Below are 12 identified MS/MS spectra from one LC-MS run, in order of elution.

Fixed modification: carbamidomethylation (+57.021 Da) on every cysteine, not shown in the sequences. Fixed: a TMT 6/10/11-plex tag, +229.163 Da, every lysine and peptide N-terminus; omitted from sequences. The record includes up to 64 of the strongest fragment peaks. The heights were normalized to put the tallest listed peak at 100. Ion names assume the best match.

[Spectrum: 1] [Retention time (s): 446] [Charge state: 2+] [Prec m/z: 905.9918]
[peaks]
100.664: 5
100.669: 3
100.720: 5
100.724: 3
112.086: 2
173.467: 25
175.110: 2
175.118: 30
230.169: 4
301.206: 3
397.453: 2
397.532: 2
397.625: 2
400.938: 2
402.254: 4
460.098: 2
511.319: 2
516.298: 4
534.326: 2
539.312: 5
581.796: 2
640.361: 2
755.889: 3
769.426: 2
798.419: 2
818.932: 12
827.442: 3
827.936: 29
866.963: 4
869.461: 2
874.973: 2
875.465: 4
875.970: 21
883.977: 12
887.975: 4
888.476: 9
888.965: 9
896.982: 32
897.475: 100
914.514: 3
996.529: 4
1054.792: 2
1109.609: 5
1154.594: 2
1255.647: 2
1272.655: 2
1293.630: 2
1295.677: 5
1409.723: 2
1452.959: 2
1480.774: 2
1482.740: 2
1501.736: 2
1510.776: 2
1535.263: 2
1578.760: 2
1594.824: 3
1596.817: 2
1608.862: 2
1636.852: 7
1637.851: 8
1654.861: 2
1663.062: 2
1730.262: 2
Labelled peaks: y(1) at 175.118, y(4) at 516.298, y(8) at 914.514, y(11) at 1272.655, y(12) at 1409.723, y(13) at 1510.776, y(13)^2+ at 755.889, b(1) at 301.206, b(2) at 402.254, b(3) at 539.312, b(4) at 640.361, b(7) at 996.529, b(8) at 1109.609, b(10) at 1295.677, b(13) at 1636.852, b(13)^2+ at 818.932, y(7)-NH3 at 798.419, y(10)-NH3 at 1154.594, y(11)-NH3 at 1255.647, a(3) at 511.319, a(13) at 1608.862, precursor-H2O^2+ at 896.982, R-NH3 immonium at 112.086, tag ion at 230.169, b(13) iso1 at 1637.851
Top hit: ATHTQEVLGEQGRR
Match confidence: very high
Next best: none
Molecular formula: C72[13C]4H128N25[15N]O25; Calculated mass: 1809.9648 Da; Share of listed intensity explained: 35%; Cleavages seen: 9 of 13; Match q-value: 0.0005; Source protein: 40S ribosomal protein S3 (CTHT_0026360, G0S6I7); Taxon: Chaetomium thermophilum; Order taken from the database: Q5-E6, G9-E10, Q11-R13

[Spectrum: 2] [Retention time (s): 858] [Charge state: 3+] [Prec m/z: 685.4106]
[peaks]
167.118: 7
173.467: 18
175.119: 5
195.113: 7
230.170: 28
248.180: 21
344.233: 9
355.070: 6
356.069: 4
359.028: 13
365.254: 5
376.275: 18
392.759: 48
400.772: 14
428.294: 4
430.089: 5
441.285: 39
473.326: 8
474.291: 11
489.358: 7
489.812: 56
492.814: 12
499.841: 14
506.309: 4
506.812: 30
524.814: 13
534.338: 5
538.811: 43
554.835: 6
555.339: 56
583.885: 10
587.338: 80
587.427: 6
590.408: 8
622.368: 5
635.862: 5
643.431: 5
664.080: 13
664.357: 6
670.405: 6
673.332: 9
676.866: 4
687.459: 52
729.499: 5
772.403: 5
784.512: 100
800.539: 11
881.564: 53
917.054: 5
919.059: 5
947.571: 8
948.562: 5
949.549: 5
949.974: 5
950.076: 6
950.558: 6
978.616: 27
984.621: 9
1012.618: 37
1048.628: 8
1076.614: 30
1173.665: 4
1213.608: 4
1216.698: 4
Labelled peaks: y(1) at 376.275, y(2) at 489.358, y(3) at 590.408, y(4) at 687.459, y(4)^2+ at 344.233, y(5) at 784.512, y(5)^2+ at 392.759, y(6) at 881.564, y(6)^2+ at 441.285, y(7) at 978.616, y(7)^2+ at 489.812, b(1) at 587.427, b(3) at 729.499, b(3)^2+ at 365.254, b(4) at 800.539, b(4)^2+ at 400.772, b(5) at 947.571, b(5)^2+ at 474.291, b(6) at 1076.614, b(6)^2+ at 538.811, b(7) at 1173.665, b(7)^2+ at 587.338, b(8)^2+ at 635.862, b(6)-CH4SO at 1012.618, precursor-CH4SO^3+ at 664.080, internal PP-CO at 167.118, internal PP at 195.113, tag ion at 230.170
Top hit: KAAAM(ox)EPPPPTLK
Match confidence: very high
Next best: none
Molecular formula: C85[13C]12H163N18[15N]3O24S; Calculated mass: 2053.2214 Da; Share of listed intensity explained: 69%; Cleavages seen: 11 of 12; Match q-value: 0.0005; Source protein: Vacuolar protein sorting-associated protein 1 (CTHT_0061810, G0SFF0); Taxon: Chaetomium thermophilum; Order taken from the database: none

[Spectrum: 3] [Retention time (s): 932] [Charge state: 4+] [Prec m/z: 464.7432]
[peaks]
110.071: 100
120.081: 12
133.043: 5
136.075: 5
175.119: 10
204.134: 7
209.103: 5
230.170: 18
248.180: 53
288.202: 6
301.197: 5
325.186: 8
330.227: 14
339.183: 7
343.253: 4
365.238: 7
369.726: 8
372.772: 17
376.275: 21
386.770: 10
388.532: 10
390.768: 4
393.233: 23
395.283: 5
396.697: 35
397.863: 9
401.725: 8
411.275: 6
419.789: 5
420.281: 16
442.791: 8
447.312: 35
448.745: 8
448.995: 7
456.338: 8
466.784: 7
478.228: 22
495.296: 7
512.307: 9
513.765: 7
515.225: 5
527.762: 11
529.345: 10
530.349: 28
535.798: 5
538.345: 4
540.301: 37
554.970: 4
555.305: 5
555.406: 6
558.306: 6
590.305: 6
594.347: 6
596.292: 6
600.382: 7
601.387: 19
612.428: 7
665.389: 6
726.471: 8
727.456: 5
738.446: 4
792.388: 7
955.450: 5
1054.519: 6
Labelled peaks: y(1) at 376.275, y(2) at 447.312, y(3) at 594.347, y(4) at 665.389, y(5)^2+ at 401.725, y(8)^2+ at 590.305, b(1) at 393.233, b(2) at 540.301, b(3)^2+ at 339.183, b(4) at 792.388, b(4)^2+ at 396.697, b(5) at 955.450, b(5)^2+ at 478.228, b(6) at 1054.519, b(6)^2+ at 527.762, b(7)^2+ at 596.292, b(7)^3+ at 397.863, y(3)-CH4SO at 530.349, y(4)-CH4SO at 601.387, y(5)-CH4SO at 738.446, y(5)-CH4SO^2+ at 369.726, y(8)-CH4SO^2+ at 558.306, a(1) at 365.238, a(2) at 512.307, precursor-CH4SO^4+ at 448.745, internal HA at 209.103, internal HDYV at 515.225, H immonium at 110.071, F immonium at 120.081, Y immonium at 136.075, tag ion at 230.170, precursor-CH4SO^4+ iso1 at 448.995
Top hit: YFHDYVHAM(ox)AK
Match confidence: very high
Next best: none
Molecular formula: C81[13C]8H128N18[15N]2O21S; Calculated mass: 1854.9493 Da; Share of listed intensity explained: 63%; Cleavages seen: 10 of 10; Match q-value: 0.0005; Source protein: beta-glucosidase (CTHT_0070390, G0SHK8); Taxon: Chaetomium thermophilum; Order taken from the database: none

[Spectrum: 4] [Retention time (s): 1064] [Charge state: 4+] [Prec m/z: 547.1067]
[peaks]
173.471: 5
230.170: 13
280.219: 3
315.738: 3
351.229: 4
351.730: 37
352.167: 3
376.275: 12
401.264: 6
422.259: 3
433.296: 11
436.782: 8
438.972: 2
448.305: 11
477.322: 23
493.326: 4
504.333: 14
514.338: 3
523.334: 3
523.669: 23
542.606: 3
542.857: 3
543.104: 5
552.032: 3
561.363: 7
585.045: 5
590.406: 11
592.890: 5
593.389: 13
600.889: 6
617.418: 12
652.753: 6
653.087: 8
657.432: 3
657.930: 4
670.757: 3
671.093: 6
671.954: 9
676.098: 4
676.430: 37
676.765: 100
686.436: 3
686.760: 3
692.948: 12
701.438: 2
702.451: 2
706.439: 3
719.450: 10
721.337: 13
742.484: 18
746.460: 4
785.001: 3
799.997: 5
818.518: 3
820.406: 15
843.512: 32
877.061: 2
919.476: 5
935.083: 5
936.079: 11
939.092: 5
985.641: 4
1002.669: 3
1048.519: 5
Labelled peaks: y(1) at 376.275, y(2) at 433.296, y(3) at 504.333, y(4) at 617.418, y(5) at 746.460, y(6) at 843.512, y(6)^2+ at 422.259, y(7)^2+ at 600.889, y(8)^2+ at 657.432, y(9)^2+ at 692.948, y(10)^2+ at 742.484, y(11)^2+ at 799.997, b(2) at 702.451, b(2)^2+ at 351.730, b(3)^2+ at 401.264, b(4)^2+ at 436.782, b(5) at 985.641, b(5)^2+ at 493.326, b(6)^2+ at 671.954, b(6)^3+ at 448.305, b(8)^2+ at 785.001, b(8)^3+ at 523.669, b(9)^3+ at 561.363, b(10)^2+ at 877.061, b(10)^3+ at 585.045, precursor-H2O^4+ at 542.606, tag ion at 230.170, precursor-H2O^4+ iso1 at 542.857, precursor-H2O^4+ iso2 at 543.104, y(8)^2+ iso1 at 657.930
Top hit: KDVALKPELAGK
Match confidence: very high
Next best: none
Molecular formula: C89[13C]16H181N19[15N]4O25; Calculated mass: 2184.4017 Da; Share of listed intensity explained: 46%; Cleavages seen: 11 of 11; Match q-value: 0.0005; Source protein: AB hydrolase-1 domain-containing protein (CTHT_0024670, G0S5L4); Taxon: Chaetomium thermophilum; Order taken from the database: none

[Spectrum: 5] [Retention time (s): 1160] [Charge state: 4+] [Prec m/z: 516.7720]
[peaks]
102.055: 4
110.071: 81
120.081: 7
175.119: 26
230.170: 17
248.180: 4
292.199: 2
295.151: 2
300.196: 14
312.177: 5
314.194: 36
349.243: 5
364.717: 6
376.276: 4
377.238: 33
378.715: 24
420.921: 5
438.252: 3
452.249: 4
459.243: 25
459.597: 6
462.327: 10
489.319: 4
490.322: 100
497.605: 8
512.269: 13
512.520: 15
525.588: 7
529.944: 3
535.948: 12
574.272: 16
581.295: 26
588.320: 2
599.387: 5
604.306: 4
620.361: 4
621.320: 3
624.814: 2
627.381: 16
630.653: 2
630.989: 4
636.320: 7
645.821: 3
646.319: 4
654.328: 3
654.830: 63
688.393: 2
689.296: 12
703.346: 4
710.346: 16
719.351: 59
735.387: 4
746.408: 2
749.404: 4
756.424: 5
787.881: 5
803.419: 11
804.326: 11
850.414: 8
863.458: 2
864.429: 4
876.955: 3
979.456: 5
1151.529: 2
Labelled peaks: y(1) at 175.119, y(2) at 312.177, y(3) at 459.243, y(4) at 574.272, y(5) at 689.296, y(6) at 804.326, y(7)^2+ at 581.295, y(8)^2+ at 654.830, y(9)^2+ at 719.351, y(10)^2+ at 787.881, y(10)^3+ at 525.588, b(1) at 377.238, b(2) at 490.322, b(3) at 627.381, b(3)^2+ at 314.194, b(4) at 756.424, b(4)^2+ at 378.715, b(5)^2+ at 452.249, b(6)^3+ at 420.921, b(7)^2+ at 688.393, b(8)^3+ at 497.605, b(9)^2+ at 803.419, b(9)^3+ at 535.948, b(10)^2+ at 876.955, b(11)^3+ at 630.653, y(2)-NH3 at 295.151, y(8)-H2O^2+ at 645.821, y(8)-NH3^2+ at 646.319, y(9)-H2O^2+ at 710.346, a(1) at 349.243, a(2) at 462.327, a(3) at 599.387, precursor-H2O^4+ at 512.269, precursor-NH3^4+ at 512.520, internal KDD at 588.320, internal FKD at 620.361, internal KDDD at 703.346, internal FKDD at 735.387, internal EFKD at 749.404, E immonium at 102.055, H immonium at 110.071, F immonium at 120.081, tag ion at 230.170, b(11)^3+ iso1 at 630.989
Top hit: FLHEFKDDDFHR
Match confidence: very high
Next best: none
Molecular formula: C90[13C]8H140N22[15N]2O25; Calculated mass: 2063.0631 Da; Share of listed intensity explained: 89%; Cleavages seen: 11 of 11; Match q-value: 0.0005; Source protein: PH domain-containing protein (CTHT_0043960, G0S8Z2); Taxon: Chaetomium thermophilum; Order taken from the database: none

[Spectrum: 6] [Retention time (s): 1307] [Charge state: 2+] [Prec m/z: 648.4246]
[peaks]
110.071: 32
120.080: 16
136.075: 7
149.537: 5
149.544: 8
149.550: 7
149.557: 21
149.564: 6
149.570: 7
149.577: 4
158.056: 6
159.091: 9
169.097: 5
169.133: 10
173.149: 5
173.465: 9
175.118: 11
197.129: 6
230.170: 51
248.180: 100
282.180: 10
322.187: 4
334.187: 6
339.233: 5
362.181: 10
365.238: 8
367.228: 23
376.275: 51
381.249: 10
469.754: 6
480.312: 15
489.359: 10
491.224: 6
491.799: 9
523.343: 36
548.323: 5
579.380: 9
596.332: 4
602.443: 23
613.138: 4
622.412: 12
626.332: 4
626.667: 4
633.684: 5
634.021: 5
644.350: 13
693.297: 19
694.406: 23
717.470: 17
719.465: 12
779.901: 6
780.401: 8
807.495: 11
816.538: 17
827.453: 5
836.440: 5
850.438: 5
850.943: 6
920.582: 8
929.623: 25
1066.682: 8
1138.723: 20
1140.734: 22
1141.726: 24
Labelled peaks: y(1) at 376.275, y(2) at 489.359, y(3) at 602.443, y(4) at 717.470, y(5) at 816.538, y(6) at 929.623, b(1) at 367.228, b(2) at 480.312, b(3) at 579.380, b(4) at 694.406, b(5) at 807.495, b(6) at 920.582, a(1) at 339.233, H immonium at 110.071, tag ion at 230.170
Top hit: HLVDLIK
Match confidence: very high
Next best: none
Molecular formula: C55[13C]8H108N12[15N]2O14; Calculated mass: 1294.8379 Da; Share of listed intensity explained: 37%; Cleavages seen: 6 of 6; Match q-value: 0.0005; Source protein: Putative paired amphipathic helix protein (CTHT_0054930, G0SBV5); Taxon: Chaetomium thermophilum; Order taken from the database: none

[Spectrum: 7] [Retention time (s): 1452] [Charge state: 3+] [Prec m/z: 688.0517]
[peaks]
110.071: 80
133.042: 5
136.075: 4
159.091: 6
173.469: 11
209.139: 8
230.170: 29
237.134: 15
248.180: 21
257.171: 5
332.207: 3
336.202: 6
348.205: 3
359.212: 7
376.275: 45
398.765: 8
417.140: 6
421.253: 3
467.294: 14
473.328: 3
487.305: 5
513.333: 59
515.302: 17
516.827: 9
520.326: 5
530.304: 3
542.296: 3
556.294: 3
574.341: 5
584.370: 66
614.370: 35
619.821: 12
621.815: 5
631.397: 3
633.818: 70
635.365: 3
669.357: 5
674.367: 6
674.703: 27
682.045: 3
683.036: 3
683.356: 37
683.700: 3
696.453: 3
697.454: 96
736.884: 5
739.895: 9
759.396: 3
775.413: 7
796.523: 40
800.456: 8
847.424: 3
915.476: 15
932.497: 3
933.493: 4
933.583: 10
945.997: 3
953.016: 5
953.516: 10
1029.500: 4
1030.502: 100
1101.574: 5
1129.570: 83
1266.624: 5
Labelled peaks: y(1) at 376.275, y(2) at 513.333, y(2)^2+ at 257.171, y(3) at 584.370, y(4) at 697.454, y(5) at 796.523, y(5)^2+ at 398.765, y(6) at 933.583, y(6)^2+ at 467.294, y(7)^2+ at 516.827, y(8)^2+ at 574.341, b(1) at 359.212, b(3) at 515.302, b(4) at 614.370, b(5) at 800.456, b(6) at 915.476, b(7) at 1030.502, b(8) at 1129.570, b(9) at 1266.624, b(9)^2+ at 633.818, b(10)^2+ at 683.356, b(11)^2+ at 739.895, b(12)^2+ at 775.413, a(3) at 487.305, a(8) at 1101.574, precursor-H2O^3+ at 682.045, internal VH-CO at 209.139, internal VH at 237.134, internal VHV at 336.202, internal WDD at 417.140, internal HVLA at 421.253, H immonium at 110.071, W immonium at 159.091, tag ion at 230.170
Top hit: EGVVWDDVHVLAHK
Match confidence: very high
Next best: none
Molecular formula: C89[13C]8H150N22[15N]2O25; Calculated mass: 2061.1413 Da; Share of listed intensity explained: 84%; Cleavages seen: 12 of 13; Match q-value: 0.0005; Source protein: Xaa-Pro aminopeptidase (CTHT_0021370, G0S3I4); Taxon: Chaetomium thermophilum; Order taken from the database: G2-V3

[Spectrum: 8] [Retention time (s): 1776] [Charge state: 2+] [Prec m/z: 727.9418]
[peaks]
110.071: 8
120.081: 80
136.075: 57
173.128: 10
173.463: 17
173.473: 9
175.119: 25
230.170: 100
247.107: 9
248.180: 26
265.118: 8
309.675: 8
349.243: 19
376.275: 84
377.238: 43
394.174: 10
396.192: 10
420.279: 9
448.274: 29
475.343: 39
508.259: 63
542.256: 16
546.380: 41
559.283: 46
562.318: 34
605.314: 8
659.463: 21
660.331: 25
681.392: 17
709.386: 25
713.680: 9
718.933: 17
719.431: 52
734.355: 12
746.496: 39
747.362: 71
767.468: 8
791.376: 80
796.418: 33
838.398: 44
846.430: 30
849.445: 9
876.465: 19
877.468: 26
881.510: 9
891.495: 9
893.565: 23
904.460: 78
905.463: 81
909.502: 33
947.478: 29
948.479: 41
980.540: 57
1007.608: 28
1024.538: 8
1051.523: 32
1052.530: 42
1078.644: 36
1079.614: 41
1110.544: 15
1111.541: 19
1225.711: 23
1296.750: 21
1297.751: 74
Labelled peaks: y(1) at 376.275, y(2) at 475.343, y(3) at 546.380, y(4) at 659.463, y(5) at 746.496, y(6) at 893.565, y(7) at 1007.608, y(8) at 1078.644, b(1) at 377.238, b(2) at 448.274, b(3) at 562.318, b(4) at 709.386, b(5) at 796.418, b(6) at 909.502, b(7) at 980.540, b(8) at 1079.614, b(6)-H2O at 891.495, a(1) at 349.243, a(2) at 420.279, a(4) at 681.392, a(6) at 881.510, precursor-H2O^2+ at 718.933, precursor-NH3^2+ at 719.431, F immonium at 120.081, tag ion at 230.170
Top hit: FANFSLAVK
Match confidence: very high
Next best: none
Molecular formula: C64[13C]8H113N13[15N]2O16; Calculated mass: 1453.8699 Da; Share of listed intensity explained: 45%; Cleavages seen: 8 of 8; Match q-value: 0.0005; Source protein: Protein kinase domain-containing protein (CTHT_0036940, G0S7N3); Taxon: Chaetomium thermophilum; Order taken from the database: none

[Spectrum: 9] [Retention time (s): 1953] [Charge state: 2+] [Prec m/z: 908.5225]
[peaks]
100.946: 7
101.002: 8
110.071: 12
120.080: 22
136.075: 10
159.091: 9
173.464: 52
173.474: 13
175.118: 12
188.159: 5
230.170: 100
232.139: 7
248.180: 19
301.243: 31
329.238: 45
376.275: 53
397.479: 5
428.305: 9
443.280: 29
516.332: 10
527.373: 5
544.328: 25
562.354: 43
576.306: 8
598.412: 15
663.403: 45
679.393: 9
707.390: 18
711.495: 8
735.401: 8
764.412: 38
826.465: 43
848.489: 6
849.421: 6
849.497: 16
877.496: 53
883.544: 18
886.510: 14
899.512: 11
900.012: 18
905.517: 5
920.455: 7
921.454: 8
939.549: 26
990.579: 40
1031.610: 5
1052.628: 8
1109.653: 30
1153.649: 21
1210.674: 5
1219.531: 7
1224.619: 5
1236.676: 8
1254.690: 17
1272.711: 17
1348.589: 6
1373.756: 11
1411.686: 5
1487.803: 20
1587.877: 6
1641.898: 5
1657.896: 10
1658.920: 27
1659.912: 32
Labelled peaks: y(1) at 376.275, y(2) at 562.354, y(3) at 663.403, y(4) at 826.465, y(5) at 939.549, y(6) at 1052.628, y(7) at 1109.653, y(8) at 1272.711, y(9) at 1373.756, y(10) at 1487.803, b(1) at 329.238, b(2) at 443.280, b(3) at 544.328, b(4) at 707.390, b(5) at 764.412, b(6) at 877.496, b(7) at 990.579, b(8) at 1153.649, b(9) at 1254.690, y(10)-H2O^2+ at 735.401, b(9)-H2O at 1236.676, a(1) at 301.243, a(3) at 516.332, a(4) at 679.393, a(6) at 849.497, precursor-H2O^2+ at 899.512, precursor-NH3^2+ at 900.012, Y immonium at 136.075, W immonium at 159.091, tag ion at 230.170
Top hit: VNTYGLLYTWK
Match confidence: very high
Next best: none
Molecular formula: C82[13C]8H136N16[15N]2O21; Calculated mass: 1815.0337 Da; Share of listed intensity explained: 68%; Cleavages seen: 10 of 10; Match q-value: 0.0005; Source protein: Peptidase M20 dimerisation domain-containing protein (CTHT_0031810, G0S4V5); Taxon: Chaetomium thermophilum; Order taken from the database: none

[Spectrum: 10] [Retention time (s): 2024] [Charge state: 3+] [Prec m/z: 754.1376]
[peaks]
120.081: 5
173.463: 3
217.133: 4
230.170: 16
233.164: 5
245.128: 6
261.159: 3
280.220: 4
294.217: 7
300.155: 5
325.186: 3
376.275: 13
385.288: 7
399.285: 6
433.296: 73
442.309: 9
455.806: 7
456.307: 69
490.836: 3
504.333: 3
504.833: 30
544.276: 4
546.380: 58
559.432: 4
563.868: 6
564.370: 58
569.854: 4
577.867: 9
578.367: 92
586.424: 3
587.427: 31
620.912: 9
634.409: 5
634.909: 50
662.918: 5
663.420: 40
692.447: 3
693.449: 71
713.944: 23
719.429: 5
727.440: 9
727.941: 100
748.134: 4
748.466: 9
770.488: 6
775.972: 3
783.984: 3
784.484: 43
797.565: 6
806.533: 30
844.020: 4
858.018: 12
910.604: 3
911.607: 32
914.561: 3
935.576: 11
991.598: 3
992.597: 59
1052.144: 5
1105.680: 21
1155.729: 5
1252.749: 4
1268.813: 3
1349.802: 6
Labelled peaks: y(1) at 376.275, y(2) at 433.296, y(3) at 546.380, y(4) at 693.449, y(5) at 806.533, y(6) at 935.576, y(7) at 992.597, y(8) at 1105.680, y(9) at 1252.749, y(10) at 1349.802, b(1) at 587.427, b(1)^2+ at 294.217, b(3) at 797.565, b(3)^2+ at 399.285, b(4) at 911.607, b(4)^2+ at 456.307, b(5)^2+ at 504.833, b(6) at 1155.729, b(6)^2+ at 578.367, b(7) at 1268.813, b(7)^2+ at 634.909, b(8)^2+ at 663.420, b(9)^2+ at 727.941, b(10)^2+ at 784.484, b(11)^2+ at 858.018, b(12)^2+ at 914.561, b(6)-NH3^2+ at 569.854, b(9)-NH3^2+ at 719.429, b(10)-NH3^2+ at 775.972, a(1) at 559.432, precursor-H2O^3+ at 748.134, precursor-NH3^3+ at 748.466, internal PF-CO at 217.133, internal FL-CO at 233.164, internal PF at 245.128, internal FL at 261.159, internal LGE at 300.155, internal PLN at 325.186, internal PFLGE at 544.276, F immonium at 120.081, tag ion at 230.170
Top hit: KPLNPFLGELFLGK
Match confidence: very high
Next best: none
Molecular formula: C101[13C]12H181N20[15N]3O24; Calculated mass: 2259.3963 Da; Share of listed intensity explained: 83%; Cleavages seen: 12 of 13; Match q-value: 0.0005; Source protein: Putative oxysterol binding protein (CTHT_0010330, G0S0K4); Taxon: Chaetomium thermophilum; Order taken from the database: P2-L3

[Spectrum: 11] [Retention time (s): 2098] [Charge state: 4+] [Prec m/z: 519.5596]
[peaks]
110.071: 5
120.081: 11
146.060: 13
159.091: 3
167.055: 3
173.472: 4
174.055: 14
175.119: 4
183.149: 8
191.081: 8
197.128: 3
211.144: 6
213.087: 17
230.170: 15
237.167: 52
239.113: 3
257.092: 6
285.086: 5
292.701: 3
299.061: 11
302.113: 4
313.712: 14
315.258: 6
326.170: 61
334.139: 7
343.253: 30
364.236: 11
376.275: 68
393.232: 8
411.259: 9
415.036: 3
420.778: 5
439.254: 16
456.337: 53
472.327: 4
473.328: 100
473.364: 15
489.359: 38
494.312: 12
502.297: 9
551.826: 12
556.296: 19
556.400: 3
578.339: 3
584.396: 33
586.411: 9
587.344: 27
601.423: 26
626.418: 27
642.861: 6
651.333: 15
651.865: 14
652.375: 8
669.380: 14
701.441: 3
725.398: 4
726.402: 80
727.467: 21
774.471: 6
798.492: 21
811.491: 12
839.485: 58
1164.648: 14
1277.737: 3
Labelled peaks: y(1) at 376.275, y(2) at 473.328, y(2)^2+ at 237.167, y(3) at 586.411, y(4) at 701.441, y(5) at 798.492, b(1) at 393.232, b(2) at 556.296, b(3) at 669.380, b(4) at 726.402, b(5) at 839.485, b(8) at 1164.648, b(9) at 1277.737, a(5) at 811.491, internal LP-CO at 183.149, internal LP at 211.144, internal PD at 213.087, internal PLD at 326.170, internal LPLD at 439.254, internal PLDLPD at 651.333, tag ion at 230.170
Top hit: YYLGLPLDLPDLPK
Match confidence: very high
Next best: none
Molecular formula: C95[13C]8H161N17[15N]2O25; Calculated mass: 2074.2120 Da; Share of listed intensity explained: 54%; Cleavages seen: 11 of 13; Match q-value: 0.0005; Source protein: Terpene cyclase/mutase family member (CTHT_0027770, G0S783); Taxon: Chaetomium thermophilum; Order taken from the database: P6-D8

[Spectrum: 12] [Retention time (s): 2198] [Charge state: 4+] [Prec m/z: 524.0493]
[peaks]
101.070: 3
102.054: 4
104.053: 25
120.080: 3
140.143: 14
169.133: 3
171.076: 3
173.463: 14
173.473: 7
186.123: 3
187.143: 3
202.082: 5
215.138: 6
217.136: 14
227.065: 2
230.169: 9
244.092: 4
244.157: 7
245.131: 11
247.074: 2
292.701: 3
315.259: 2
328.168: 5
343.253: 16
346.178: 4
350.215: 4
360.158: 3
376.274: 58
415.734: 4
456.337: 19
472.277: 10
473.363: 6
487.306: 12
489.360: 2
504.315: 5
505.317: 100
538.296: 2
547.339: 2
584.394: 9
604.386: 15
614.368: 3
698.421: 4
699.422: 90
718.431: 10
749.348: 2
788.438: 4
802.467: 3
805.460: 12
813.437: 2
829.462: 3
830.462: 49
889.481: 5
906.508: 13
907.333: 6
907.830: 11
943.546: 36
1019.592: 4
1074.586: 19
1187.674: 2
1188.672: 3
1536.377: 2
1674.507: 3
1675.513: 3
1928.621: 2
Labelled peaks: y(1) at 376.274, y(2) at 505.317, y(3) at 604.386, y(4) at 718.431, y(5) at 805.460, y(6) at 906.508, y(7) at 1019.592, b(1) at 343.253, b(2) at 456.337, b(3) at 584.394, b(4) at 699.422, b(5) at 830.462, b(6) at 943.546, b(7) at 1074.586, b(8) at 1187.674, y(2)-H2O at 487.306, y(2)-H2O^2+ at 244.157, y(5)-NH3 at 788.438, y(6)-NH3 at 889.481, b(5)-NH3 at 813.437, a(1) at 315.259, a(5) at 802.467, internal LT-CO at 187.143, internal SN at 202.082, internal LT at 215.138, internal ML-CO at 217.136, internal QD at 244.092, internal ML at 245.131, internal DM at 247.074, internal MLT-H2O at 328.168, internal MLT at 346.178, internal DML at 360.158, Q immonium at 101.070, E immonium at 102.054, M immonium at 104.053, tag ion at 230.169, b(8) iso1 at 1188.672
Top hit: ILQDMLMLTSNVEK
Match confidence: very high
Next best: none
Molecular formula: C86[13C]8H163N19[15N]2O27S2; Calculated mass: 2092.1678 Da; Share of listed intensity explained: 82%; Cleavages seen: 13 of 13; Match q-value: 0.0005; Source protein: Carboxypeptidase (CTHT_0063260, G0SEC5); Taxon: Chaetomium thermophilum; Order taken from the database: none

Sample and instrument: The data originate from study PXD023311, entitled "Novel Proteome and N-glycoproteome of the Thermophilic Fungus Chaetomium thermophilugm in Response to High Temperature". The origin of the sample is Thermochaetoides thermophila. Peptides were produced with trypsin as the protease. Spectra were recorded on Q Exactive Plus using HCD fragmentation.